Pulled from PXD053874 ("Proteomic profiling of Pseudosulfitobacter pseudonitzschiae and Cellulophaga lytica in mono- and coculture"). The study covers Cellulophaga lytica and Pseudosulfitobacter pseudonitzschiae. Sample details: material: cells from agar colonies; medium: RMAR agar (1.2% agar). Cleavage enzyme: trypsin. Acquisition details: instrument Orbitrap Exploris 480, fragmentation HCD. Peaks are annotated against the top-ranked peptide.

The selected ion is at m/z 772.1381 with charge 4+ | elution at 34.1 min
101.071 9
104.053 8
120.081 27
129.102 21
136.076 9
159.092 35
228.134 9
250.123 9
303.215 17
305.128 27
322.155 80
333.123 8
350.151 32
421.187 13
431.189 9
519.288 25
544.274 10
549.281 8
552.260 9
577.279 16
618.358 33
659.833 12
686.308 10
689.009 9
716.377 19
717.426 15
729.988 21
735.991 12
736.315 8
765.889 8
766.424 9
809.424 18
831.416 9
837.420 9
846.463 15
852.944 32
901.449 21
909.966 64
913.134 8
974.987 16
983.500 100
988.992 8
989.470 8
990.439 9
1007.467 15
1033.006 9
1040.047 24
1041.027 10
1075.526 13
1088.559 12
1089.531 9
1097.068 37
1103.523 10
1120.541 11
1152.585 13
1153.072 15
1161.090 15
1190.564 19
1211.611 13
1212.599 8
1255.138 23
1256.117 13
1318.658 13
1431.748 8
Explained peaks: 983.500 [y17 2+], 322.155 [a2], 909.966 [y16 2+], 1097.068 [y19 2+], 159.092 [immonium W], 618.358 [y5], 852.944 [y15 2+], 350.151 [b2], 120.081 [immonium F], 519.288 [y4], 1040.047 [y18 2+], 1255.138 [y22 2+], 901.449 [y16-NH3 2+], 129.102 [y1-H2O], 716.377 [y12 2+], 1190.564 [y10], 809.424 [y14 2+], 303.215 [y2], 974.987 [y17-NH3 2+], 577.279 [b5], 1007.467 [b9], 846.463 [y7], 717.426 [y6], 1161.090 [y20 2+], 1211.611 [y21 2+], 1318.658 [y11], 421.187 [b3], 1152.585 [y20-NH3 2+], 1075.526 [y9], 1088.559 [y19-NH3 2+], 659.833 [y11 2+], 1120.541 [b10], 1103.523 [b10-NH3], 136.076 [immonium Y], 228.134 [NL internal], 431.189 [STQN internal], 101.071 [immonium Q], 990.439 [b9-NH3], 549.281 [a5], 1431.748 [y12]
Best candidate: WYAGVSTQNLFNSSVLKDNDEVVTDRK
Posterior probability: 99%
Other possibilities: none
Mods: none; Theoretical neutral mass: 3084.5152 Da; Intensity explained: 78%; Bond coverage: 20 of 26; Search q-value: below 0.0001; Protein: Putative membrane protein (Celly_3259, F0RF60); Neutral mass: 3084.523 Da; Residues whose order the peaks leave open: W1-Y2, G4-V5, S14-V15, N19-D20, T24-D25, R26-K27